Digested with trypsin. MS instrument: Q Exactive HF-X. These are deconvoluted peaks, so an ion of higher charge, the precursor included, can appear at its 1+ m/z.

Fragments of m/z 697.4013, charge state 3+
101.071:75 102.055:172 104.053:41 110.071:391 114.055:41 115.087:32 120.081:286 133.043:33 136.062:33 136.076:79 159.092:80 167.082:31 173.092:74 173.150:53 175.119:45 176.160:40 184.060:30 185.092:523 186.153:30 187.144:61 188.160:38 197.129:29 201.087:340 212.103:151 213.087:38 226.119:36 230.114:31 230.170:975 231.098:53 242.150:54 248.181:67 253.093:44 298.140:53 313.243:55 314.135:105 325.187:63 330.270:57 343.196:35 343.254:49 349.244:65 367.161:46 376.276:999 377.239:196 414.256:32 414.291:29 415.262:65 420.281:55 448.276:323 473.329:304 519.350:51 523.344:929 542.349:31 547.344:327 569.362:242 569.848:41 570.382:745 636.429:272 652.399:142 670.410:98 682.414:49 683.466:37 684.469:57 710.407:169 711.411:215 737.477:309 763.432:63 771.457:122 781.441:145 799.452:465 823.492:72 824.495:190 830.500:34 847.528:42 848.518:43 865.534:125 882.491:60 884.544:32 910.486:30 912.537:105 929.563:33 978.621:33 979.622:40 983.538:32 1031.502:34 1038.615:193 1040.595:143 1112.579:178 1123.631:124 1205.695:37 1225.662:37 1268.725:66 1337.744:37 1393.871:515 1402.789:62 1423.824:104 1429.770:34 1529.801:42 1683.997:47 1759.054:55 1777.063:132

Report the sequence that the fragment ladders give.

Precursor: m/z 697.4013; charge: 3+; neutral mass: 2089.182 Da.

The y series is read from the C-terminus and starts from water plus a proton (19.018):
y1 376.276: +357.258 = K(+229.16)
y2 523.344: +147.068 = F
y3 636.429: +113.085 = L/I
y4 737.477: +101.048 = T
y5 865.534: +128.057 = Q
y6 978.621: +113.087 = L/I
y 1777.063: +798.442 = a gap (residues unknown)
From the last y ion to the whole peptide (MH+): 313.13 = a gap (residues unknown)

b-ion ladder, read starting at the N-terminus, from a single proton (1.007):
b1 114.055: +113.048 = A with the terminal +42.01
b2 185.092: +71.037 = A
b3 314.135: +129.043 = E
b 882.491: +568.356 = a gap (residues unknown)
b 983.538: +101.047 = T
b 1112.579: +129.041 = E
b 1225.662: +113.083 = L/I

The steps fix [+42.0106]-AAE[gap 568.356]TELQTLFK[+229.1629], where a mass stands for residues that they leave open. Each L may be isoleucine.

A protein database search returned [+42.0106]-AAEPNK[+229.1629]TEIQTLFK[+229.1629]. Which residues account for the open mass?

The gap of 568.356 is PNK[+229.1629], calculated 568.354.
The whole peptide comes to 2089.183 Da, against 2089.182 measured.

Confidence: confident, 99%
Annotation: 101.071 -> immonium Q; 102.055 -> immonium E; 114.055 -> b1+; 120.081 -> immonium F; 167.082 -> b2-H2O+; 185.092 -> b2+; 230.170 -> whole tag; 298.140 -> internal AEP; 314.135 -> b3+; 325.187 -> internal IQT-H2O; 343.196 -> internal IQT; 376.276 -> y1+; 523.344 -> y2+; 569.362 -> internal PNK[+229.1629]; 636.429 -> y3+; 670.410 -> internal PNK[+229.1629]T; 737.477 -> y4+; 799.452 -> internal PNK[+229.1629]TE; 847.528 -> y5-H2O+; 865.534 -> y5+; 882.491 -> b6+; 912.537 -> internal PNK[+229.1629]TEI; 978.621 -> y6+; 979.622 -> y6+ 13C; 983.538 -> b7+; 1112.579 -> b8+; 1225.662 -> b9+; 1759.054 -> y11-H2O+; 1777.063 -> y11+